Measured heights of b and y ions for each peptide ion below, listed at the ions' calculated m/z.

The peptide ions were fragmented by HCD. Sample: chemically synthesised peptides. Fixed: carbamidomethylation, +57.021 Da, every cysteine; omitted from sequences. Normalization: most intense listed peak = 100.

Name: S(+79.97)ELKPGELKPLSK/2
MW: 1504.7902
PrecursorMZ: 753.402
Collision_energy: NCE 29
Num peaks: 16
147.1128 1 y1
234.1448 5 y2
297.0482 6 b2
410.1323 15 b3
444.2816 29 y4
484.7924 8 y9²⁺
538.2272 2 b4
548.8398 27 y10²⁺
572.3766 4 y5
605.3819 15 y11²⁺
669.9032 3 y12²⁺
685.4607 5 y6
871.5247 4 y8
968.5775 100 y9
1062.5231 6 b9
1096.6725 7 y10

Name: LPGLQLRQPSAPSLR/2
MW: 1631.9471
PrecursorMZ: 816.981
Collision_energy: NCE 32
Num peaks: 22
175.1190 100 y1
268.1656 22 b3
288.2030 4 y2
381.2496 9 b4
472.2878 30 y4
509.3082 22 b5
543.3250 13 y5
581.3406 9 b11²⁺
622.3923 9 b6
630.3569 4 y6
673.3830 9 b13²⁺
711.9124 30 y13²⁺
727.4097 74 y7
729.9250 4 b14²⁺
760.4388 26 y14²⁺
778.4934 26 b7
855.4683 48 y8
906.5519 26 b8
1090.6367 9 b10
1161.6738 35 b11
1345.7587 4 b13
1458.8428 30 b14

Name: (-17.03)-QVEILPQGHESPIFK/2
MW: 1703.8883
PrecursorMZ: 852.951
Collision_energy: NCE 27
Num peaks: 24
147.1128 6 y1
211.1077 3 b2
294.1812 14 y2
340.1503 26 b3
453.2344 69 b4
504.3181 8 y4
521.7695 2 y9²⁺
566.3184 12 b5
570.2958 82 y10²⁺
591.3501 8 y5
626.8379 24 y11²⁺
683.3799 5 y12²⁺
720.3926 4 y6
747.9012 3 y13²⁺
857.4516 5 y7
914.4730 12 y8
985.5101 2 b9
1042.5316 4 y9
1114.5527 3 b10
1139.5844 100 y10
1201.5848 5 b11
1252.6685 11 y11
1411.7216 7 b13
1558.7900 3 b14

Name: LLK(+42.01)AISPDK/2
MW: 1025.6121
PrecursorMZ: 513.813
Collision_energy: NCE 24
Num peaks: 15
147.1128 9 y1
227.1754 33 b2
359.1925 21 y3
397.2809 39 b3
400.7292 47 y7²⁺
446.2245 33 y4
457.2713 38 y8²⁺
468.3181 16 b4
559.3086 20 y5
581.4021 9 b5
630.3457 68 y6
668.4341 5 b6
800.4512 100 y7
880.5139 1 b8
913.5353 16 y8

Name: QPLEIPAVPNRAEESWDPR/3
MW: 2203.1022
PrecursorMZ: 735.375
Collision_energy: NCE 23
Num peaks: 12
272.1717 70 y2
339.2027 1 b3
468.2453 1 b4
581.3293 4 b5
678.8182 14 y11²⁺
728.3524 1 y12²⁺
763.8710 2 y13²⁺
812.3973 100 y14²⁺
868.9394 10 y15²⁺
933.4607 3 y16²⁺
966.9761 17 b17²⁺
990.0027 3 y17²⁺

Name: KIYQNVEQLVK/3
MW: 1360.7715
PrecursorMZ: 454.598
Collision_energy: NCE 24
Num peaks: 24
147.1128 14 y1
242.1863 5 b2
244.1656 1 y4²⁺
246.1812 9 y2
267.1577 4 b4²⁺
308.6869 1 y5²⁺
324.1792 8 b5²⁺
358.2211 4 y6²⁺
359.2653 10 y3
373.7134 2 b6²⁺
405.2496 10 b3
438.2347 2 b7²⁺
487.3239 28 y4
502.2640 2 b8²⁺
533.3082 20 b4
560.8035 2 y9²⁺
616.3665 100 y5
647.3511 43 b5
715.4349 13 y6
746.4196 8 b6
829.4778 7 y7
875.4622 2 b7
1003.5208 3 b8
1116.6047 1 b9

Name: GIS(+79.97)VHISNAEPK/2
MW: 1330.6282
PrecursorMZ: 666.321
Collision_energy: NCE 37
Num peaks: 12
147.1128 18 y1
171.1128 2 b2
244.1656 100 y2
338.1112 2 b3
373.2082 2 y3
444.2453 2 y4
497.7694 2 y9²⁺
558.2882 3 y5
645.3203 21 y6
758.4043 19 y7
895.4632 28 y8
994.5316 3 y9

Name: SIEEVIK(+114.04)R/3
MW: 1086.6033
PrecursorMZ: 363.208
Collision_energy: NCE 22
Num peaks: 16
175.1190 27 y1
201.1234 67 b2
209.1321 2 y2²⁺
265.6741 15 y3²⁺
315.2083 19 y4²⁺
330.1660 11 b3
379.7296 3 y5²⁺
417.2568 100 y2
444.2509 25 y6²⁺
459.2086 18 b4
500.7929 4 y7²⁺
530.3409 83 y3
558.2770 7 b5
629.4093 57 y4
758.4519 13 y5
887.4945 2 y6

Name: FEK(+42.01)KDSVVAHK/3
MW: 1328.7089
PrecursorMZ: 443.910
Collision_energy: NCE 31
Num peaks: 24
147.1128 34 y1
227.6423 13 y4²⁺
277.1183 28 b2
277.1765 2 y5²⁺
284.1717 55 y2
320.6925 2 y6²⁺
345.6765 8 b5²⁺
355.2088 54 y3
378.2060 2 y7²⁺
389.1925 11 b6²⁺
442.2534 11 y8²⁺
447.2238 26 b3
454.2773 100 y4
527.3062 76 y9²⁺
553.3456 15 y5
575.3188 3 b4
591.8275 32 y10²⁺
640.3777 23 y6
690.3457 13 b5
755.4046 36 y7
777.3777 19 b6
876.4462 9 b7
883.4996 21 y8
975.5146 2 b8

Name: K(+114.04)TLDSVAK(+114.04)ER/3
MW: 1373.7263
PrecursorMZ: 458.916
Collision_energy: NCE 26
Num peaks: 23
175.1190 5 y1
273.6534 4 y3²⁺
286.6556 1 b4²⁺
304.1616 14 y2
309.1719 27 y4²⁺
330.1716 3 b5²⁺
344.1928 3 b2
358.7061 4 y5²⁺
402.2221 5 y6²⁺
415.2243 2 b7²⁺
457.2769 3 b3
459.7356 2 y7²⁺
516.2776 1 y8²⁺
536.2933 2 b8²⁺
546.2994 38 y3
572.3038 9 b4
617.3365 100 y4
659.3359 52 b5
716.4050 4 y5
758.4043 16 b6
803.4370 3 y6
829.4414 3 b7
918.4639 3 y7

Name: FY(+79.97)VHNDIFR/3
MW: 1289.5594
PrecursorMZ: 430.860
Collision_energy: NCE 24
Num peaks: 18
175.1190 5 y1
314.1200 13 b4²⁺
322.1874 21 y2
332.6743 2 y5²⁺
371.1414 14 b5²⁺
391.1053 11 b2
401.2037 26 y6²⁺
428.6549 27 b6²⁺
435.2714 20 y3
450.7379 37 y7²⁺
490.1738 4 b3
550.2984 19 y4
572.2528 100 y8²⁺
627.2327 13 b4
664.3413 27 y5
801.4002 3 y6
856.3026 3 b6
969.3866 1 b7

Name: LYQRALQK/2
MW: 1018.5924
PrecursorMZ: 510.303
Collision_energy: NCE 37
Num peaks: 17
147.1128 53 y1
275.1714 13 y2
277.1547 16 b2
281.1608 2 b4²⁺
316.6794 7 b5²⁺
372.2298 6 y6²⁺
373.2214 4 b6²⁺
388.2554 5 y3
405.2133 3 b3
453.7614 42 y7²⁺
459.2926 8 y4
561.3143 29 b4
632.3515 61 b5
743.4523 100 y6
745.4355 89 b6
873.4941 59 b7
906.5156 73 y7